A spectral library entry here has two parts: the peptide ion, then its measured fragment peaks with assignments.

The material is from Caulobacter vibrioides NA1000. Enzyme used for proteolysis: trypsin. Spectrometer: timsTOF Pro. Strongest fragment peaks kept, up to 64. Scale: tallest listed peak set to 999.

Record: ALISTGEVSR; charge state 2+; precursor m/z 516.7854
210.0920 | 20
253.1293 | 15
262.1509 | 32 y2
272.1602 | 31
275.1671 | 22
292.1298 | 16
300.1542 | 45
307.6993 | 18
324.1889 | 19
339.1283 | 36
357.1353 | 19
361.2185 | 24 y3
369.2018 | 36
370.1210 | 22
386.2200 | 24
386.2511 | 15
406.7160 | 65
418.7461 | 26
438.2348 | 69
440.2803 | 17
452.8047 | 17
474.2281 | 19
477.2610 | 24
481.2686 | 34 y9 2+
490.2589 | 62 y4
491.2740 | 25
498.7712 | 17
501.3206 | 17
508.2958 | 37
530.1987 | 23
530.2535 | 18 y5-NH3
534.2590 | 16
536.2577 | 16
545.3098 | 28
547.2810 | 219 y5
553.2590 | 84
561.2464 | 16
588.3019 | 20
589.3060 | 23
614.3991 | 77
624.2991 | 178
630.3177 | 16 y6-H2O
631.3041 | 17 y6-NH3
648.3287 | 390 y6
654.3452 | 27 b7-H2O
699.3393 | 98
717.3484 | 78 y7-H2O
725.4290 | 20
731.4001 | 22
735.3113 | 18
735.3602 | 999 y7
735.3908 | 29
736.2964 | 29
737.3801 | 290
742.4523 | 196
819.4544 | 68
831.4344 | 28
833.4375 | 25
836.4556 | 141
844.4196 | 20
848.3770 | 29
848.4440 | 745 y8
849.4275 | 31
853.4833 | 48
Probability correct: 99%